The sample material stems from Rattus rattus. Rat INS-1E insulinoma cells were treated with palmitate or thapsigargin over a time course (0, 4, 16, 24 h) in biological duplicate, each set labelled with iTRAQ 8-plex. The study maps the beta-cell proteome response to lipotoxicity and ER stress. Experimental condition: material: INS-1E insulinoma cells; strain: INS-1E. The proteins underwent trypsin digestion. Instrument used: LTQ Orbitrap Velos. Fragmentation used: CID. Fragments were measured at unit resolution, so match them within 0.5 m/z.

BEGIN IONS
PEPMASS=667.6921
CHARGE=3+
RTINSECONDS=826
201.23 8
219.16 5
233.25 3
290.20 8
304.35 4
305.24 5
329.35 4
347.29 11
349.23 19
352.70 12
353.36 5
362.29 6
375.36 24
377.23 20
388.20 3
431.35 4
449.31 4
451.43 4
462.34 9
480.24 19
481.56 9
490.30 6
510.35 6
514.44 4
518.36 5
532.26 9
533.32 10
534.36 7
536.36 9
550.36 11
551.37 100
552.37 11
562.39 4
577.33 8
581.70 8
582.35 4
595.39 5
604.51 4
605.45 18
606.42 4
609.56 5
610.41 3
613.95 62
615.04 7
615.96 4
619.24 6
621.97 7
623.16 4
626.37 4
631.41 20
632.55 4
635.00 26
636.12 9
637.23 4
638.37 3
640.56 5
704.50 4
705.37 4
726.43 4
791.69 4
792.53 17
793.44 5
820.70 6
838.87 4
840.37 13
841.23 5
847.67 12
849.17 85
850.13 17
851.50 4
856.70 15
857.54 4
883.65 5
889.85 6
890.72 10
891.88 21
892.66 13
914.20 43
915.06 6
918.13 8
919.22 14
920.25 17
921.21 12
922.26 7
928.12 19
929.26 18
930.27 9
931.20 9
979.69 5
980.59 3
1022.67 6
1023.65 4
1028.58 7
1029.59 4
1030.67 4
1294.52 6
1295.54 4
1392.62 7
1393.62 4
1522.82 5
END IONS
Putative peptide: (+304.21)-GSTIETEQK(+304.21)EDR (90%)
Modifications: an iTRAQ 8-plex tag on the N-terminus and an iTRAQ 8-plex tag on K9
Share of listed intensity explained: 17%
Backbone bonds with an ion: 8 of 11
Measured neutral mass: 2000.054 Da
Stretches of unproven order: I4-E5, T6-E7, K9-E10
Peak identities:
290.20,y2
851.50,y4
979.69,y5
605.45,y7²⁺
726.43,y9²⁺
820.70,y11²⁺
362.29,b1
449.31,b2
550.36,b3
792.53,b5
1022.67,b7
856.70,b10²⁺
914.20,b11²⁺
431.35,b2-H2O
532.26,b3-H2O
847.67,b10-H2O²⁺
793.44,b5 13C
980.59,y5 13C
1023.65,b7 13C